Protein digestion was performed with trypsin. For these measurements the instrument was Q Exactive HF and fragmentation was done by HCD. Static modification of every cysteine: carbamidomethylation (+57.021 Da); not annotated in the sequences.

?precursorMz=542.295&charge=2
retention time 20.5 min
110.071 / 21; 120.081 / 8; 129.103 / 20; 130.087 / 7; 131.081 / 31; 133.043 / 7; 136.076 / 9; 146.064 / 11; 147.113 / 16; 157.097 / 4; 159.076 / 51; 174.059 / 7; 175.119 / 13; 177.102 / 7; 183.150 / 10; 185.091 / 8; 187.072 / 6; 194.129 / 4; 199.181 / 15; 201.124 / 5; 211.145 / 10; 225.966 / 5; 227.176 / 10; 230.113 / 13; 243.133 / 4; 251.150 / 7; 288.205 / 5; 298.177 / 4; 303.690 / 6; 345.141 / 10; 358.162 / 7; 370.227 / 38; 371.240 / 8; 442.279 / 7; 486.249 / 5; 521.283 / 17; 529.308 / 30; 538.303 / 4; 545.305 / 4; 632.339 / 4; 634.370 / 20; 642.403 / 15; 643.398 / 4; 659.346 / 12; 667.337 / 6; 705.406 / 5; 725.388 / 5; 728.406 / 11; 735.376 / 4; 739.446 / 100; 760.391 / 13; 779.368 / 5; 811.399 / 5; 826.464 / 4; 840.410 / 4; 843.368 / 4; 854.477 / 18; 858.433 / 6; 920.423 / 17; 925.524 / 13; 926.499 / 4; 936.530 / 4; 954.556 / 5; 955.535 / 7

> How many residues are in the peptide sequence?
Its length is 11 residues.

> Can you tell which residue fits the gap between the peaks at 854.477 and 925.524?
The match is alanine (A): gap 71.047, residue mass 71.037.

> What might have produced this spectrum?
SAADPLSAPVR (99%)

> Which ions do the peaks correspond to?
131.081 (a2) | 159.076 (b2) | 175.119 (y1) | 183.150 (int PL-CO) | 187.072 (int AD) | 201.124 (int LS) | 211.145 (int PL) | 230.113 (b3) | 298.177 (int PLS) | 345.141 (b4) | 370.227 (y7^2+) | 371.240 (y3) | 442.279 (y4) | 529.308 (y5) | 642.403 (y6) | 739.446 (y7) | 854.477 (y8) | 925.524 (y9)
Apparently also in the isolation window: LHVGNIACTNQELR/3 at m/z 542.28, with 251.150 (b2) | 288.205 (y2) | 521.283 (b5) | 545.305 (y4) | 634.370 (b6) | 659.346 (y5) | 705.406 (b7) | 760.391 (y6) | 920.423 (y7)